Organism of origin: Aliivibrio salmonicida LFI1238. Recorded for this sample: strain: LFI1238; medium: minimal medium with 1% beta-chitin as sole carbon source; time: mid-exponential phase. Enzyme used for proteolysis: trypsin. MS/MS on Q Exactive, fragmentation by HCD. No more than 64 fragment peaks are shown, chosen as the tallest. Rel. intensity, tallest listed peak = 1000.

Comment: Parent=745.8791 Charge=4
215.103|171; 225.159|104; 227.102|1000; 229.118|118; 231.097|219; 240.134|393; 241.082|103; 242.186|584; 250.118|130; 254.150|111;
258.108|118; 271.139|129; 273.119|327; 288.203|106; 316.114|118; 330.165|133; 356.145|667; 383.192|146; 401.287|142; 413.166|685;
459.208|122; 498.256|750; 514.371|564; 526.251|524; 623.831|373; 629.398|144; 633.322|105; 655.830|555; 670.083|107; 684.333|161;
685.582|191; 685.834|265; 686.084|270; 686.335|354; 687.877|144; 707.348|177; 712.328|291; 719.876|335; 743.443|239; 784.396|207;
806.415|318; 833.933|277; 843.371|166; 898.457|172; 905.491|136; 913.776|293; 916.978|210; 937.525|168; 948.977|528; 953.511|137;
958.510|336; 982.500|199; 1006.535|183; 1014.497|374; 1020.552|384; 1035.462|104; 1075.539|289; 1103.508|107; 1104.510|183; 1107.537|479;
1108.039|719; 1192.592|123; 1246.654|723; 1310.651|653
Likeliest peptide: LKPEEGIWMTEVEKPEM(ox)GHNDILIR - firm, 99%
PTMs: oxidation on M17 | Formula: C131H210N34O41S2 | Theoretical neutral mass: 2979.4834 Da | Intensity explained: 68% | Measured neutral mass: 2979.487 Da
Annotation: y2 288.203 | y3 401.287 | y4 514.371 | y5 629.398 | y6 743.443 | y8 937.525 | y11 1310.651 | y11++ 655.830 | y12++ 719.876 | y13++ 784.396 | y14++ 833.933 | y15++ 898.457 | y17++ 1014.497 | y18++ 1107.537 | y20++ 1192.592 | y23+++ 913.776 | y23++++ 685.582 | b2 242.186 | b8 953.511 | b16++ 948.977 | y9-CH4SO 1020.552 | y11-CH4SO 1246.654 | y11-CH4SO++ 623.831 | y12-CH4SO++ 687.877 | y17-CH4SO++ 982.500 | y18-CH4SO++ 1075.539 | b2-NH3 225.159 | int(EEG) 316.114 | int(TEV) 330.165 | int(PEE) 356.145 | int(PEEG) 413.166 | int(TEVE) 459.208 | int(PEEGI) 526.251 | int(PEEGIW) 712.328 | y23++++ isotope 685.834 | y23++++ 2nd isotope 686.084 | y23++++ 3rd isotope 686.335 | y18++ isotope 1108.039